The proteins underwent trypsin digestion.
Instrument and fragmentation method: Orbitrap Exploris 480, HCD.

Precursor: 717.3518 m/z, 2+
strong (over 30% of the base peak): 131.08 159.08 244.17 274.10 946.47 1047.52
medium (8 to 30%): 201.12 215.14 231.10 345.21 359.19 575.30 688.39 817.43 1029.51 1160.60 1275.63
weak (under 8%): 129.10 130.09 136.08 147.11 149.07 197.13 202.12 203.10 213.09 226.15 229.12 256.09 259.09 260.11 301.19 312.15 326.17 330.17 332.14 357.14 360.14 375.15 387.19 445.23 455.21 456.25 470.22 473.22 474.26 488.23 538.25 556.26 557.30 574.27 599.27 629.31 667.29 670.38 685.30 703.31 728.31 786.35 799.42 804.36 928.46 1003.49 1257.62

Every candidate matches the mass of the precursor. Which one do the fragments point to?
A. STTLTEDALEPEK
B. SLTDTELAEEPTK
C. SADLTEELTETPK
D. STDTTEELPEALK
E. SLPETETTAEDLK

C
The number of matched b and y ions is 1 for A, 4 for B, 15 for C, 1 for D and 3 for E.

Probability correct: 99%
Fragment assignments: 129.10 (y(1)-H2O+); 130.09 (y(1)-NH3+); 131.08 (a(2)+); 147.11 (y(1)+); 159.08 (b(2)+); 197.13 (internal-LT-H2O); 201.12 (internal-DL-CO); 203.10 (internal-TE-CO); 213.09 (internal-TE-H2O); 215.14 (internal-LT); 226.15 (y(2)-H2O+); 229.12 (internal-DL); 231.10 (internal-TE); 244.17 (y(2)+); 256.09 (b(3)-H2O+); 259.09 (internal-EE); 274.10 (b(3)+); 312.15 (internal-DLT-H2O); 330.17 (internal-DLT); 332.14 (internal-TET); 345.21 (y(3)+); 359.19 (a(4)+); 360.14 (internal-TEE); 387.19 (b(4)+); 445.23 (internal-LTET); 456.25 (y(4)-H2O+); 470.22 (b(5)-H2O+); 473.22 (internal-LTEE); 474.26 (y(4)+); 488.23 (b(5)+); 557.30 (y(5)-H2O+); 575.30 (y(5)+); 599.27 (b(6)-H2O+); 629.31 (y(11)-H2O++); 670.38 (y(6)-H2O+); 688.39 (y(6)+); 728.31 (b(7)-H2O+); 799.42 (y(7)-H2O+); 817.43 (y(7)+); 928.46 (y(8)-H2O+); 946.47 (y(8)+); 1029.51 (y(9)-H2O+); 1047.52 (y(9)+); 1160.60 (y(10)+); 1257.62 (y(11)-H2O+); 1275.63 (y(11)+)